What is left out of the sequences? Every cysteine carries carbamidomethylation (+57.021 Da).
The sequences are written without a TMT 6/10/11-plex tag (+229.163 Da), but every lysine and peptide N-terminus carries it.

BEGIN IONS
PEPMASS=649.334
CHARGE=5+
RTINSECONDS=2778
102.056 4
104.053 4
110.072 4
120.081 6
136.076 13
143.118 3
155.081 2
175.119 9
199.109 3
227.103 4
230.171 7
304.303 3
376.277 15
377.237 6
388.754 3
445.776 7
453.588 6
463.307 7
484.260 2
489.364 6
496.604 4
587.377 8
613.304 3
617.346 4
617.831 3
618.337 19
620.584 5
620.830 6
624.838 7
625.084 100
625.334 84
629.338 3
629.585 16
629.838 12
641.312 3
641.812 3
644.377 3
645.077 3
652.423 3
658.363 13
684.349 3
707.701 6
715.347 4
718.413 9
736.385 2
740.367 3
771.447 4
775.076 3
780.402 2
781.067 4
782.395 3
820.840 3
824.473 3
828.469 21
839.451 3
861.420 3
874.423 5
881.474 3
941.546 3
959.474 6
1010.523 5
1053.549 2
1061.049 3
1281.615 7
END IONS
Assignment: EALDLGITGPEGIEISHPEELEAEATHR
Assignment confidence: probable
Formula: C137[13C]4H225N36[15N]O50 | Monoisotopic mass: 3241.6306 Da | Cleavages seen: 12 of 27 | Organism: Rattus norvegicus | Order not fixed by the main ion series: E1-D4, T8-G9, P10-E11, G12-I13, E14-H17, P18-E22, A25-H27
Fragment annotation:
mz,ion
102.056,imm E
110.072,imm H
175.119,y1
230.171,intact tag
484.260,y4
613.304,y5
641.312,y11^2
641.812,y11^2+i
658.363,b4
684.349,y6
715.347,y19^3
771.447,b5
828.469,b6
874.423,y15^2
941.546,b7
959.474,y17^2
1281.615,y11

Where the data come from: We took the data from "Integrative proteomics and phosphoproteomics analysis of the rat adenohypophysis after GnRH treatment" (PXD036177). The sample was prepared from Rattus norvegicus. Sample details: material: adenohypophysis; multiplexed conditions: negative control and GnRH (gonadorelin) treated. Cleaved with trypsin. The instrument in this experiment was Q Exactive HF; ions were fragmented by HCD.